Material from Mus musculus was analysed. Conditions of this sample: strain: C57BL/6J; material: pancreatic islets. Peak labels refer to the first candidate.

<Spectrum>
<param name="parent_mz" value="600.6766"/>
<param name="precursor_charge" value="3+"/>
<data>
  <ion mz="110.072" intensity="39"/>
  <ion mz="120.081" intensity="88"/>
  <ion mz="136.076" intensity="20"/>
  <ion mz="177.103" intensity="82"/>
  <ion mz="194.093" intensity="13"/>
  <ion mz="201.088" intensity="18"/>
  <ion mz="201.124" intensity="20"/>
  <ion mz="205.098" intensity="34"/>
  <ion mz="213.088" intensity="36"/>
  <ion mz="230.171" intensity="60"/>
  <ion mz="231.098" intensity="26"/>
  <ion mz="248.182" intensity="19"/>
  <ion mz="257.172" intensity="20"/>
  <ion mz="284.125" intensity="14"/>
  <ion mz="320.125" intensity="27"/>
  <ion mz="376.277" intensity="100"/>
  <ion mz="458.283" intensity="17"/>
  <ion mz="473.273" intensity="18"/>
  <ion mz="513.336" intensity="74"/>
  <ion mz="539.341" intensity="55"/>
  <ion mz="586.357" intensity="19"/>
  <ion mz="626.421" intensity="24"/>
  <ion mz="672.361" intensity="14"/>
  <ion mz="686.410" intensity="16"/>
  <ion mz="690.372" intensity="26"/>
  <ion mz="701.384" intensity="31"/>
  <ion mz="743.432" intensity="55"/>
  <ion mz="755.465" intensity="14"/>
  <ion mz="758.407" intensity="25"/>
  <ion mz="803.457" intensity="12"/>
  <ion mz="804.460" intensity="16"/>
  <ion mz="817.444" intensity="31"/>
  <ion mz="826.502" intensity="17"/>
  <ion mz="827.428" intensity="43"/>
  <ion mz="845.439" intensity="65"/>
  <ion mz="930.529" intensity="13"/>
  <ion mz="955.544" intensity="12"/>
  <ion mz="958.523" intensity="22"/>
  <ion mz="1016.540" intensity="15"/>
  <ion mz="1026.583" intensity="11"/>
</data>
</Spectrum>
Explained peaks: {"y1": 376.277, "y2": 539.341, "y3": 686.410, "y4": 743.432, "b2": 473.273, "b3": 586.357, "b4": 701.384, "b5": 758.407, "b6": 845.439, "b7": 958.523, "b6-H2O": 827.428, "a6": 817.444, "a7": 930.529, "internal GF-CO": 177.103, "internal SL": 201.124, "internal GF": 205.098, "immonium F": 120.081, "immonium Y": 136.076, "whole tag": 230.171}
ID: (+229.16)-GWLN(+0.98)GSLVGFYK(+229.16)
Conf.: high, 99%
Other contenders: -
Modifications: a TMT 6/10/11-plex tag on the N-terminus, deamidation on N4 and a TMT 6/10/11-plex tag on K12
Elemental formula: C81[13C]8H132N16[15N]2O21
Precursor mass error: +3.1 ppm
Backbone bonds with an ion: 10 of 11
Order not shown by the fragments: G1-W2